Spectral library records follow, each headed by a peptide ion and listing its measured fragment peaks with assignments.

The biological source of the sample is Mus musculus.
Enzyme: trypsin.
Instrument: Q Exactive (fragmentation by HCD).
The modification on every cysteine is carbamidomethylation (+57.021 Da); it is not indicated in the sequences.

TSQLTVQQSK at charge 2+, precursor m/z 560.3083
84.045 43 imm(Q-17)
84.081 53 imm(K-17)
86.097 64 imm(L/I)
92.327 18
92.333 19
101.072 100 imm(Q)
102.056 19
105.067 10
112.088 11
129.102 59 y1-18
130.076 9
130.086 17 y1-17
136.017 9
143.082 11
145.098 22
147.113 36 y1
161.092 13 a2
173.093 36
173.129 11
175.120 18
189.087 16 b2
208.445 9
299.136 11 b3-18
300.156 17
330.230 9
345.177 15 y3-17
362.201 9 y3
402.132 12
455.803 12
457.256 13 y8-18^2
466.281 11
490.263 23 y4
550.769 15
551.264 15
589.332 21 y5
690.376 71 y6
691.367 12
760.392 23
803.458 46 y7
861.435 13
914.488 14 y8-17
Posterior probability: 0.99